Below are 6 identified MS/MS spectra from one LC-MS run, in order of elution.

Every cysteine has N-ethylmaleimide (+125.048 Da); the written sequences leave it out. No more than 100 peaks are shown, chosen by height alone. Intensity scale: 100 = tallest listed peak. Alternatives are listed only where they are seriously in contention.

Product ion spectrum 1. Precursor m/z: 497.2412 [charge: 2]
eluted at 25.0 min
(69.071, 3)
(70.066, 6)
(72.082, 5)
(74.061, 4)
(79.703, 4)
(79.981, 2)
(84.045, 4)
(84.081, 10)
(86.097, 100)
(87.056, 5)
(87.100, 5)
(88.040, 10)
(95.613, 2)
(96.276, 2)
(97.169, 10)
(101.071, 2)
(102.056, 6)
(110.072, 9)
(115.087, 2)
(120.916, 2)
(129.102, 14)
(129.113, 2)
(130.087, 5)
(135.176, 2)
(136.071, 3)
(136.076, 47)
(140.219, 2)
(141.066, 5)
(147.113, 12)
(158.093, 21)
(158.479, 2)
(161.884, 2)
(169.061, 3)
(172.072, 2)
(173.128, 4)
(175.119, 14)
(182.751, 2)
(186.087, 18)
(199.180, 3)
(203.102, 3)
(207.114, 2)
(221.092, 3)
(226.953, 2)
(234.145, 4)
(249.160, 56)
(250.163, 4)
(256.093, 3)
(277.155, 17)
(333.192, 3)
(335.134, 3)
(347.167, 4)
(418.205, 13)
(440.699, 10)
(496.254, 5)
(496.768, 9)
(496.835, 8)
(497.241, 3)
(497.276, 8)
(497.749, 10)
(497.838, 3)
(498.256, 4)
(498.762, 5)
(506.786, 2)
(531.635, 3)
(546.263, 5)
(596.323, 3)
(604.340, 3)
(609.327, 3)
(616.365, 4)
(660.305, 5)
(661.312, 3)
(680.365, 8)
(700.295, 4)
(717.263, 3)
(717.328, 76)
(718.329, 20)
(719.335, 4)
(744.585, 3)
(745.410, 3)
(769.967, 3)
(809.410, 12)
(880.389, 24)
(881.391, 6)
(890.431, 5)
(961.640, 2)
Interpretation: IYGNQAGDR
ID confidence: high, 99%
Runners-up: none
Bond coverage: 7 of 8 | Source protein: Ubiquitin carboxyl-terminal hydrolase 16/45 (Usp16-45, Q9W4C3)
Marked peaks: 86.097 is L/I immonium; 717.328 is y7; 249.160 is a2; 136.076 is Y immonium; 880.389 is y8; 158.093 is y1-NH3; 718.329 is y7 iso1; 277.155 is b2; 175.119 is y1; 418.205 is y4; 88.040 is D immonium; 440.699 is y8++; 881.391 is y8 iso1; 87.100 is L/I immonium iso1; 546.263 is y5; 660.305 is y6; 87.056 is N immonium; 347.167 is y3; 84.045 is Q-NH3 immonium; 719.335 is y7 iso2; 700.295 is y7-NH3; 250.163 is a2 iso1; 335.134 is internal YGN; 497.241 is prec++; 661.312 is y6 iso1; 221.092 is internal YG; 129.113 is R immonium; 101.071 is Q immonium; 172.072 is internal GN

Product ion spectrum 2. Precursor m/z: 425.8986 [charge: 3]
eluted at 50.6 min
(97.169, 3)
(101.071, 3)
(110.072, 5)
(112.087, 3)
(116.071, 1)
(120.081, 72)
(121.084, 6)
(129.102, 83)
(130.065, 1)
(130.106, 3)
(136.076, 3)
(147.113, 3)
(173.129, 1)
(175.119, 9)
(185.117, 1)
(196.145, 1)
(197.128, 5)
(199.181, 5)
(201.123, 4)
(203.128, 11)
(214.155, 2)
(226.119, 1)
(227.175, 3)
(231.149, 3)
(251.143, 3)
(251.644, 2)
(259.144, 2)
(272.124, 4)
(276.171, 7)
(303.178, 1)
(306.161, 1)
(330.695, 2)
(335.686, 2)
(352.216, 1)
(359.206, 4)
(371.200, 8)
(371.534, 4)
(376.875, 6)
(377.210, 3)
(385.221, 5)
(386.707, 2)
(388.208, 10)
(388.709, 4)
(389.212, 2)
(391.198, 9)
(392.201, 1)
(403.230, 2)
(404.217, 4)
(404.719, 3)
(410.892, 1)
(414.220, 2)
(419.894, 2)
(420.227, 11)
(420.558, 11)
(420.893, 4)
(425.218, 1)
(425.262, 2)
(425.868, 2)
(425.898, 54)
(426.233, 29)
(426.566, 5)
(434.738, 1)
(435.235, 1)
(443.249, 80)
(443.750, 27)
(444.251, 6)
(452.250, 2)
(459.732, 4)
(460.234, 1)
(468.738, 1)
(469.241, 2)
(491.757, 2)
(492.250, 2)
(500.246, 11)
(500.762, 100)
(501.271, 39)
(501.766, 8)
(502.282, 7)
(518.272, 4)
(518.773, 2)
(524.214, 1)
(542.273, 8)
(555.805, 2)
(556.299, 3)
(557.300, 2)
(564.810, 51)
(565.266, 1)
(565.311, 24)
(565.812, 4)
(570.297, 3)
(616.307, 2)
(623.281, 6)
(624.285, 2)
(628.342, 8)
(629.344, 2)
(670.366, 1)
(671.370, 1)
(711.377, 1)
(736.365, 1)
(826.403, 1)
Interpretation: FKDLRDPTQR
ID confidence: high, 99%
Runners-up: none
Bond coverage: 8 of 9 | Source protein: Karst, isoform E (kst, A8JNJ6)
Marked peaks: 500.762 is y8++; 443.249 is y7++; 120.081 is F immonium; 425.898 is prec+++; 564.810 is y9++; 426.233 is prec+++ iso1; 443.750 is y7++ iso1; 565.311 is y9++ iso1; 500.246 is internal DLRD; 420.558 is prec-NH3+++ iso1; 420.227 is prec-NH3+++; 388.208 is b6++; 391.198 is b3; 175.119 is y1; 276.171 is b2; 376.875 is y9+++; 121.084 is F immonium iso1; 444.251 is y7++ iso2; 426.566 is prec+++ iso2; 385.221 is internal DLR; 388.709 is b6++ iso1; 565.812 is y9++ iso2; 420.893 is prec-NH3+++ iso2; 251.143 is y4++; 101.071 is Q immonium; 556.299 is y9-NH3++; 377.210 is y9+++ iso1; 112.087 is R-NH3 immonium; 386.707 is y6++; 419.894 is prec-H2O+++; 492.250 is y8-NH3++; 259.144 is b2-NH3; 616.307 is y5; 330.695 is b5++; 389.212 is b6++ iso2; 251.644 is y4++ iso1; 491.757 is y8-H2O++; 555.805 is y9-H2O++; 303.178 is y2; 392.201 is b3 iso1; 434.738 is y7-NH3++

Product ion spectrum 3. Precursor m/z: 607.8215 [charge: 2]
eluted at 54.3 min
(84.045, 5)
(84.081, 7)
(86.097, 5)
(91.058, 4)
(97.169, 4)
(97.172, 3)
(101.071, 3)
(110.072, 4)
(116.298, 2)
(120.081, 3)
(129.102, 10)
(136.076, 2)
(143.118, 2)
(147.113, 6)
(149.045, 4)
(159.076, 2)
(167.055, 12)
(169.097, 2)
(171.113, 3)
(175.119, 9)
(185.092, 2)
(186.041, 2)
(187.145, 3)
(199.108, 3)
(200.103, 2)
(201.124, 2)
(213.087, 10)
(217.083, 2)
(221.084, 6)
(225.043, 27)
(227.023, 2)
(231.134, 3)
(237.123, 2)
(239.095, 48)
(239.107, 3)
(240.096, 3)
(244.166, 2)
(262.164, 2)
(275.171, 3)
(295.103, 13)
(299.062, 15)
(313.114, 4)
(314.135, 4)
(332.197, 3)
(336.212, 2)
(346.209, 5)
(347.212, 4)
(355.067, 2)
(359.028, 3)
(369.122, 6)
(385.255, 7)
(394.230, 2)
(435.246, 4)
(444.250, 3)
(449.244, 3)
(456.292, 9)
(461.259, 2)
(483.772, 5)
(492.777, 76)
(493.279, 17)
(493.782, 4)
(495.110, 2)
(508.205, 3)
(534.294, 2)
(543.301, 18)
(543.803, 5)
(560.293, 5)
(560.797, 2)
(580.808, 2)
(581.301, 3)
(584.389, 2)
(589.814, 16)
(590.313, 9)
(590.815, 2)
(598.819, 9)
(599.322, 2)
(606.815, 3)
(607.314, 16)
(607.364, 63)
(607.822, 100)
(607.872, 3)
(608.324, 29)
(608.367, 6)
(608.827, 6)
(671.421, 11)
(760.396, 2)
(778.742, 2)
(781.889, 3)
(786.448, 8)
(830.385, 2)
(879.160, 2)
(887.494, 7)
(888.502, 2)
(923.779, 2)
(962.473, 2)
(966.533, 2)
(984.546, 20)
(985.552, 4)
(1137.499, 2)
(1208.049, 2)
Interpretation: [Acetyl]-STPTDSKAPLR
ID confidence: high, 99%
Runners-up: none
Bond coverage: 9 of 10
Marked peaks: 607.822 is prec++; 492.777 is y9++; 608.324 is prec++ iso1; 984.546 is y9; 543.301 is y10++; 493.279 is y9++ iso1; 671.421 is y6; 213.087 is b2-H2O; 456.292 is y4; 175.119 is y1; 598.819 is prec-H2O++; 786.448 is y7; 385.255 is y3; 84.081 is K-NH3 immonium; 887.494 is y8; 608.827 is prec++ iso2; 86.097 is L/I immonium; 543.803 is y10++ iso1; 483.772 is y9-H2O++; 314.135 is internal PTD; 985.552 is y9 iso1; 493.782 is y9++ iso2; 435.246 is y8-H2O++; 444.250 is y8++; 534.294 is y10-H2O++; 966.533 is y9-H2O; 888.502 is y8 iso1; 830.385 is b8; 599.322 is prec-H2O++ iso1; 584.389 is y5; 336.212 is y6++

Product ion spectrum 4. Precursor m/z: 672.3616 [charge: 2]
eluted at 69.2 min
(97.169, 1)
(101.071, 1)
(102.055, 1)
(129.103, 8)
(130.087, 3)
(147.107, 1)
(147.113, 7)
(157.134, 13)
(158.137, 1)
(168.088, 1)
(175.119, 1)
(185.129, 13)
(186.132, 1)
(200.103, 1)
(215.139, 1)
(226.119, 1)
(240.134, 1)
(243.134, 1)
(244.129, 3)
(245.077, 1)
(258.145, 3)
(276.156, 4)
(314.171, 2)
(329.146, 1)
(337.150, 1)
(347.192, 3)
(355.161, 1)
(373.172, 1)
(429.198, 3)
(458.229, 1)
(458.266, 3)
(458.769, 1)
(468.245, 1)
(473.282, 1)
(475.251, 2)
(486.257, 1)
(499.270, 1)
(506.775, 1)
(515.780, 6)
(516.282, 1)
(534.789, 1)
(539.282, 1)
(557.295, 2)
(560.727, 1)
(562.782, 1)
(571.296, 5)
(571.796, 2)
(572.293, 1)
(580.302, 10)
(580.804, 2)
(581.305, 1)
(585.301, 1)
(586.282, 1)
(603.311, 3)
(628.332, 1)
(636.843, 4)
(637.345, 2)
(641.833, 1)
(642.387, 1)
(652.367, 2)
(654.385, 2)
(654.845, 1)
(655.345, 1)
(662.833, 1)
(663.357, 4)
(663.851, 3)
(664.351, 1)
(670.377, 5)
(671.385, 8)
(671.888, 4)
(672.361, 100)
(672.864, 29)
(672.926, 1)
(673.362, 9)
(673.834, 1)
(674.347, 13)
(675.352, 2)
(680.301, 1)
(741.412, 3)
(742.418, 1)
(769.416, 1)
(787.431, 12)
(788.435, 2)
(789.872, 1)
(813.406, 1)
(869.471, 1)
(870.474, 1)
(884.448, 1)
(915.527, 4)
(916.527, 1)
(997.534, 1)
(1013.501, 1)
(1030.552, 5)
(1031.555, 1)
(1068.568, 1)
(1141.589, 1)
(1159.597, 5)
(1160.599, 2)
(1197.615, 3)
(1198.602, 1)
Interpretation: ALEDKIAQQAEK
ID confidence: high, 99%
Runners-up: none
Bond coverage: 11 of 11 | Source protein: Methionine--tRNA ligase, cytoplasmic (MetRS, A1ZBE9)
Marked peaks: 672.361 is prec++; 672.864 is prec++ iso1; 185.129 is b2; 674.347 is y6; 157.134 is a2; 787.431 is y7; 580.302 is y10++; 673.362 is prec++ iso2; 129.103 is y1-H2O; 147.113 is y1; 515.780 is y9++; 1030.552 is y9; 670.377 is b6; 1159.597 is y10; 571.296 is y10-H2O++; 915.527 is y8; 663.357 is prec-H2O++; 276.156 is y2; 636.843 is y11++; 347.192 is y3; 429.198 is b4; 458.266 is y8++; 244.129 is internal DK; 258.145 is y2-H2O; 603.311 is y5; 1197.615 is b11; 130.087 is y1-NH3; 741.412 is b7; 580.804 is y10++ iso1; 557.295 is b5; 314.171 is b3; 475.251 is y4; 788.435 is y7 iso1; 1160.599 is y10 iso1; 675.352 is y6 iso1; 652.367 is b6-H2O; 571.796 is y10-H2O++ iso1; 637.345 is y11++ iso1; 869.471 is b8; 1068.568 is b10; 102.055 is E immonium; 355.161 is internal EDK-H2O; 373.172 is internal EDK; 1031.555 is y9 iso1; 101.071 is Q immonium; 499.270 is b9++; 243.134 is internal LE; 916.527 is y8 iso1; 486.257 is internal LEDK; 516.282 is y9++ iso1; 245.077 is internal ED; 997.534 is b9; 586.282 is y5-NH3; 186.132 is b2 iso1; 642.387 is a6; 458.769 is y8++ iso1; 539.282 is b5-H2O; 572.293 is y10-H2O++ iso2; 742.418 is b7 iso1; 329.146 is internal QAE; 200.103 is internal AQ; 458.229 is y4-NH3; 1141.589 is y10-H2O; 870.474 is b8 iso1; 769.416 is y7-H2O; 581.305 is y10++ iso2; 506.775 is y9-H2O++; 215.139 is internal LE-CO; 628.332 is y11-NH3++; 158.137 is a2 iso1; 585.301 is y5-H2O; 534.789 is b10++

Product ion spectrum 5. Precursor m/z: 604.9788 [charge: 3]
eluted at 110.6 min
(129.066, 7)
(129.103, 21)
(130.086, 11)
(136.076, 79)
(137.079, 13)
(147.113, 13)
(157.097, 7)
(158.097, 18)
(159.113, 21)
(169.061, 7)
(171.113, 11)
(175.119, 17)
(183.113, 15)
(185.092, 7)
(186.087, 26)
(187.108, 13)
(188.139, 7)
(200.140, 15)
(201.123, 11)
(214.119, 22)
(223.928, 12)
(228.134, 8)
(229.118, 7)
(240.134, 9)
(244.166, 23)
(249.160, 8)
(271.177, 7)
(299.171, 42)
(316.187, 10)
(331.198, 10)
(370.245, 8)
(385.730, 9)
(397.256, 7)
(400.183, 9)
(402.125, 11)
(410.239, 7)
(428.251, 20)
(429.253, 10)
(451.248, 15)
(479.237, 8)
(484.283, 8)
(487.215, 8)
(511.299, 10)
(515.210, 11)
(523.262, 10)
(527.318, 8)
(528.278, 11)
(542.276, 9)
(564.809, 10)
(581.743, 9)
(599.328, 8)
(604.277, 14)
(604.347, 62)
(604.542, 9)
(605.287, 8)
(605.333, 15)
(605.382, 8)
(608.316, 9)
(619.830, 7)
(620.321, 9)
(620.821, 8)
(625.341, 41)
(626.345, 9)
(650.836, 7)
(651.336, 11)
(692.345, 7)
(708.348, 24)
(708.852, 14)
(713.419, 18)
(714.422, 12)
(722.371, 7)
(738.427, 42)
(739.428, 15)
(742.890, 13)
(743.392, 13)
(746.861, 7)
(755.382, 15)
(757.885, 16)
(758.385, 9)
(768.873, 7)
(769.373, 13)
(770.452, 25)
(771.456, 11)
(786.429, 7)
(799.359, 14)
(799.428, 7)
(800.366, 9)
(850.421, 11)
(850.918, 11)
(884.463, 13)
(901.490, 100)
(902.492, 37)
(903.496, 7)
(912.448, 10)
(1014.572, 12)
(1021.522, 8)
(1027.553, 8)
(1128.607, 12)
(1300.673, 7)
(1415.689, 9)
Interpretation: LGQVDGDNIYINNHLK
ID confidence: high, 99%
Runners-up: none
Bond coverage: 13 of 15 | Source protein: Transmembrane 9 superfamily member (TM9SF4, Q9V3N6)
Marked peaks: 901.490 is y7; 136.076 is Y immonium; 738.427 is y6; 299.171 is b3; 625.341 is y5; 902.492 is y7 iso1; 186.087 is internal GQ; 708.348 is y12++; 129.103 is y1-H2O; 757.885 is y13++; 200.140 is internal QV-CO; 451.248 is y7++; 739.428 is y6 iso1; 799.359 is b8; 708.852 is y12++ iso1; 147.113 is y1; 137.079 is Y immonium iso1; 884.463 is y7-NH3; 1014.572 is y8; 1128.607 is y9; 171.113 is b2; 850.918 is y15++ iso1; 402.125 is internal DGDN; 130.086 is y1-NH3; 651.336 is y11++ iso1; 850.421 is y15++; 912.448 is b9; 564.809 is y9++; 511.299 is y4; 608.316 is y5-NH3; 1415.689 is y12; 626.345 is y5 iso1; 758.385 is y13++ iso1; 400.183 is internal GQVD; 800.366 is b8 iso1; 228.134 is internal QV; 479.237 is internal INNH; 397.256 is y3; 271.177 is a3; 650.836 is y11++; 1300.673 is y11; 903.496 is y7 iso2

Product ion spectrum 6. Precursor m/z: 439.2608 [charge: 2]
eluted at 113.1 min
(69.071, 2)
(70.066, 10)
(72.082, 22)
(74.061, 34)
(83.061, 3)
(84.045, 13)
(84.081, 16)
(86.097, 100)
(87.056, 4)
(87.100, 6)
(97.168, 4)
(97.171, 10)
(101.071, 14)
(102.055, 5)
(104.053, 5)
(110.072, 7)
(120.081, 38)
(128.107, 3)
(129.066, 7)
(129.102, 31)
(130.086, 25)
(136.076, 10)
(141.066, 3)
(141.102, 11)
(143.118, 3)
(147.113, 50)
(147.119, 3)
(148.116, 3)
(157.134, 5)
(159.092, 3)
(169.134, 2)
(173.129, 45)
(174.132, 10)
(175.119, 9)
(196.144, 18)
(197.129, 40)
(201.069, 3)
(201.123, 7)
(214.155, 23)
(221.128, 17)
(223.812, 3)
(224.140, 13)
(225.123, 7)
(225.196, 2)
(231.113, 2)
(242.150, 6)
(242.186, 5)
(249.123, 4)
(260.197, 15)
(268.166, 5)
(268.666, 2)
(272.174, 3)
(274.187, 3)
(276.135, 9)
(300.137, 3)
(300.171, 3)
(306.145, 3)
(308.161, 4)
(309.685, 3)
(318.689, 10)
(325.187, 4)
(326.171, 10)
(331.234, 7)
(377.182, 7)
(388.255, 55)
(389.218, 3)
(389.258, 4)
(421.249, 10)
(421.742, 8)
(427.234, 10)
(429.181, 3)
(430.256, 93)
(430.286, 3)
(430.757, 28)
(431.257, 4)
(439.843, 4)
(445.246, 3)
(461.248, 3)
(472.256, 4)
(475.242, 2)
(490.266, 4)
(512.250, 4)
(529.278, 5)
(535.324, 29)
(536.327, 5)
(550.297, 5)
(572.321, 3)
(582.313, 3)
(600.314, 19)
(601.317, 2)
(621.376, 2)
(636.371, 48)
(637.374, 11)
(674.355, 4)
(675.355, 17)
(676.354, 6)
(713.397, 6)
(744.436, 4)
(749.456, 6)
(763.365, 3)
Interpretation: QLTFGALK
ID confidence: high, 99%
Runners-up: none
Bond coverage: 7 of 7 | Source protein: Fatty acid synthase (FASN1, B7Z001)
Marked peaks: 86.097 is L/I immonium; 430.256 is prec-H2O++; 388.255 is y4; 147.113 is y1; 636.371 is y6; 120.081 is F immonium; 74.061 is T immonium; 129.102 is y1-H2O; 535.324 is y5; 430.757 is prec-H2O++ iso1; 130.086 is y1-NH3; 214.155 is a2; 600.314 is b6-H2O; 221.128 is internal TF-CO; 84.081 is K-NH3 immonium; 260.197 is y2; 101.071 is a1; 84.045 is Q-NH3 immonium; 224.140 is b2-H2O; 637.374 is y6 iso1; 318.689 is y6++; 326.171 is b3-NH3; 276.135 is internal FGA; 129.066 is internal GA; 377.182 is internal TFGA; 225.123 is b2-NH3; 331.234 is y3; 242.150 is b2; 713.397 is b7-H2O; 87.100 is L/I immonium iso1; 749.456 is y7; 536.327 is y5 iso1; 268.166 is y5++; 242.186 is y2-H2O; 529.278 is b5-H2O; 325.187 is b3-H2O; 431.257 is prec-H2O++ iso2; 472.256 is b4-H2O; 389.258 is y4 iso1; 249.123 is internal TF; 490.266 is b4; 148.116 is y1 iso1; 389.218 is internal FGAL; 309.685 is y6-H2O++; 306.145 is internal TFG; 268.666 is y5++ iso1; 231.113 is internal TF-H2O; 601.317 is b6-H2O iso1

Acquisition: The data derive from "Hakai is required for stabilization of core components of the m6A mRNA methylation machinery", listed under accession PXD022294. Biological source: Drosophila melanogaster. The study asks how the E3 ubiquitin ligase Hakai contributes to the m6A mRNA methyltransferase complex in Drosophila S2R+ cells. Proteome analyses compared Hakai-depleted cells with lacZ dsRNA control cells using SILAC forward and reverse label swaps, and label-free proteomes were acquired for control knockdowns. Sample conditions: strain: S2R+; material: cells; genotype: control knockdown (lacZ dsRNA). The digesting enzyme was trypsin. Spectra from Q Exactive Plus, fragmentation method HCD.